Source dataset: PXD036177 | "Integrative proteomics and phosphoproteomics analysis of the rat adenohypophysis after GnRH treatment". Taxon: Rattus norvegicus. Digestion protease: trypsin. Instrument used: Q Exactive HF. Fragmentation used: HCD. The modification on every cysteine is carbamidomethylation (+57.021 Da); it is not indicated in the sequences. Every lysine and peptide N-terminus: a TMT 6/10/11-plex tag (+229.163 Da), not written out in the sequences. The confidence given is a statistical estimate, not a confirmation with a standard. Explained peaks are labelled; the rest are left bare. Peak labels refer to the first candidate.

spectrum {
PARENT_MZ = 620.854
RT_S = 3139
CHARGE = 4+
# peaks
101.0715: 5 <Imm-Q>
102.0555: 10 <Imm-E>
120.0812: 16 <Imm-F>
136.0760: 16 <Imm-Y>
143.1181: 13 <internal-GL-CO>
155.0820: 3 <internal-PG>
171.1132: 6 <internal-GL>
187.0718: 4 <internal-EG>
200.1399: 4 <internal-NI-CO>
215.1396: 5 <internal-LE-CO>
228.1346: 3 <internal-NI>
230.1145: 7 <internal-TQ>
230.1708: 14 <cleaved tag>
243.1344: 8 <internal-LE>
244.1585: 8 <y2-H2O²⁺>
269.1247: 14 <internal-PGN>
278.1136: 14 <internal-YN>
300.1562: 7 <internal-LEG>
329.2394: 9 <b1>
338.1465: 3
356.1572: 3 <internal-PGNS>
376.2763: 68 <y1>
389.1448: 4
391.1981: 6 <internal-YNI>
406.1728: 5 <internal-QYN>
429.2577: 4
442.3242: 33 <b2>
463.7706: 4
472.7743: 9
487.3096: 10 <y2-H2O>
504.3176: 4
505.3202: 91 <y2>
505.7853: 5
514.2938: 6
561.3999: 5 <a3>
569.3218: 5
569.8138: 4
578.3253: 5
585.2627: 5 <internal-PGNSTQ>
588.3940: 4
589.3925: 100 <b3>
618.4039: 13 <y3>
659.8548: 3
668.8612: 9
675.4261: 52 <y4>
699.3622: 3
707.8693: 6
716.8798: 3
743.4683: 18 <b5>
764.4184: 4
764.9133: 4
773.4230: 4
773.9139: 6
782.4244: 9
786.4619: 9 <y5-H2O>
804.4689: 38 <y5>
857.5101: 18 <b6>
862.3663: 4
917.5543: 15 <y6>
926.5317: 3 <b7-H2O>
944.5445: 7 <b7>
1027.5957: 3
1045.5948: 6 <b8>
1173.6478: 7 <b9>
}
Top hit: VLFPGNSTQYNILEGLEK
Confidence: confident
Theoretical neutral mass: 2479.3728 Da; Intensity explained: 86%; Backbone bonds with an ion: 14 of 17; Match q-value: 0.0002; Order taken from the database: P4-G5, Y10-I12